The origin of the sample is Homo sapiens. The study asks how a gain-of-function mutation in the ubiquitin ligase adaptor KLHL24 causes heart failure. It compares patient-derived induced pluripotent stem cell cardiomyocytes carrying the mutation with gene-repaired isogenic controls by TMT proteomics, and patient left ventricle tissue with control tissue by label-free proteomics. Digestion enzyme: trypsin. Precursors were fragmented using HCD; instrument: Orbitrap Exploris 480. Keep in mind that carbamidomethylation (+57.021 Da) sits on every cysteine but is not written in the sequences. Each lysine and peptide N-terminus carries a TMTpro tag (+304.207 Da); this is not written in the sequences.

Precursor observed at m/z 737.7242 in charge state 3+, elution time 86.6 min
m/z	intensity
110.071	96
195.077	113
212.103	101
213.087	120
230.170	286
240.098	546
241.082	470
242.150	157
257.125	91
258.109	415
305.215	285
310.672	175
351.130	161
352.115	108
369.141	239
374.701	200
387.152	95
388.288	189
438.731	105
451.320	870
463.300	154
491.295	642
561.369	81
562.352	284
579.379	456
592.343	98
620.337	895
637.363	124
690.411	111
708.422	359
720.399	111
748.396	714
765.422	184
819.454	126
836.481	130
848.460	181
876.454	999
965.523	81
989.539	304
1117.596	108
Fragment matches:
* 240.10 = int EQ-H2O
* 242.15 = int QL
* 257.13 = int QQ
* 258.11 = int EQ
* 305.22 = whole tag
* 369.14 = int QEE-H2O
* 387.15 = int QEE
* 451.32 = y1+
* 463.30 = a1+
* 491.30 = b1+
* 561.37 = y2-H2O+
* 562.35 = y2-NH3+
* 579.38 = y2+
* 592.34 = a2+
* 620.34 = b2+
* 690.41 = y3-H2O+
* 708.42 = y3+
* 720.40 = a3+
* 748.40 = b3+
* 819.45 = y4-NH3+
* 836.48 = y4+
* 848.46 = a4+
* 876.45 = b4+
* 965.52 = y5+
* 989.54 = b5+
* 1117.60 = b6+
Call: WEQQLQEEQEQK
Match confidence: 99%
Elemental formula: C84[13C]14H153N21[15N]4O32
Theoretical neutral mass: 2210.1465 Da
Intensity explained: 78%
Protein match: LIM domain only protein 7 (LMO7, Q8WWI1)
Position in protein: 1350-1361
Protein's organism: Homo sapiens